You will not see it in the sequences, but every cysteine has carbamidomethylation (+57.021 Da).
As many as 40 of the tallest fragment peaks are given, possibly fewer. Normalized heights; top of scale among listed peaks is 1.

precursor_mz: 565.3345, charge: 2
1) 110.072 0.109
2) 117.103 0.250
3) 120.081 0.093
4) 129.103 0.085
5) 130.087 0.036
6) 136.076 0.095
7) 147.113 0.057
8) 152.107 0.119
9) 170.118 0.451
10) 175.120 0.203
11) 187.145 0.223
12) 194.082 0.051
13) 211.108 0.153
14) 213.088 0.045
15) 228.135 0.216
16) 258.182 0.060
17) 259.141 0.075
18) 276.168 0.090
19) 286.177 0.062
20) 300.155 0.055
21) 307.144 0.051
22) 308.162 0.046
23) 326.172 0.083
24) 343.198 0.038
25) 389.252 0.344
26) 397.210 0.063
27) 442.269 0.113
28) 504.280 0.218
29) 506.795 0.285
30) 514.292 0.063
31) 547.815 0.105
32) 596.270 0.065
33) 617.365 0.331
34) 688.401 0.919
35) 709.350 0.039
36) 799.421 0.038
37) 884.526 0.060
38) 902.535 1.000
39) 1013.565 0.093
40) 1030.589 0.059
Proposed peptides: {"VQK(+86.04)ALDITR": "highly likely, 90%"}
Modified residues: hydroxyisobutyrylation on K3
Explained intensity: 68%
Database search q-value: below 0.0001
Source protein: CLIP-associating protein 2 (Clasp2, Q8BRT1)
Position in protein: 749-757
Taxon: Mus musculus
Observed mass: 1128.654 Da
Ions assigned: y1 at 175.120 | y2 at 276.168 | y3 at 389.252 | y4 at 504.280 | y5 at 617.365 | y6 at 688.401 | y7 at 902.535 | y8 at 1030.589 | b2 at 228.135 | b3 at 442.269 | y2-NH3 at 259.141 | y7-H2O at 884.526 | y8-NH3 at 1013.565 | y8-H2O++ at 506.795 | b2-NH3 at 211.108 | K(+86.04)A-CO internal at 258.182 | K(+86.04)A internal at 286.177 | ALD internal at 300.155 | QK(+86.04) internal at 343.198 | K(+86.04)ALD internal at 514.292

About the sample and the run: The sample under study is from Mus musculus. The proteins were cleaved with trypsin. Instrument: Q Exactive Plus, HCD.